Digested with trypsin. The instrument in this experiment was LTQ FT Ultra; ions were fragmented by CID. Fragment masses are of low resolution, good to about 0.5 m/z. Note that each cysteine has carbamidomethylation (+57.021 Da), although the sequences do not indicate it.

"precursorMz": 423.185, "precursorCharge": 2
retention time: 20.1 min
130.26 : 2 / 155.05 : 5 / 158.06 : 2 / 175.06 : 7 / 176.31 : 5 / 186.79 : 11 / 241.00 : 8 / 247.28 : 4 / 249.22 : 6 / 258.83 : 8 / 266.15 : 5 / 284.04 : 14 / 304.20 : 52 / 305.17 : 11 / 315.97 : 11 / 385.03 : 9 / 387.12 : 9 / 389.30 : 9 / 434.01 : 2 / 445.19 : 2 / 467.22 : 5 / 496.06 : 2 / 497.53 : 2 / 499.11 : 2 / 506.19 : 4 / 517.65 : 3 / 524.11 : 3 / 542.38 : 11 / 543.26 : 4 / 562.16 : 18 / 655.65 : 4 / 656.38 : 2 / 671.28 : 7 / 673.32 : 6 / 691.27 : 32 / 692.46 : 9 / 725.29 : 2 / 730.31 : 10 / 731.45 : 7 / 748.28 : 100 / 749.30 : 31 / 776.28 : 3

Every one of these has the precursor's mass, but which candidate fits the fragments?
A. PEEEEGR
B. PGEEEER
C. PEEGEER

PGEEEER, choice B.

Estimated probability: 0.99
Explained peaks:
ion	m/z
b2	155.05
y1-NH3	158.06
y1	175.06
b3-H2O	266.15
b3	284.04
y2	304.20
b5-H2O	524.11
y4	562.16
b6	671.28
y5-H2O	673.32
y5	691.27
y5 iso1	692.46
y6-H2O	730.31
y6	748.28
y6 iso1	749.30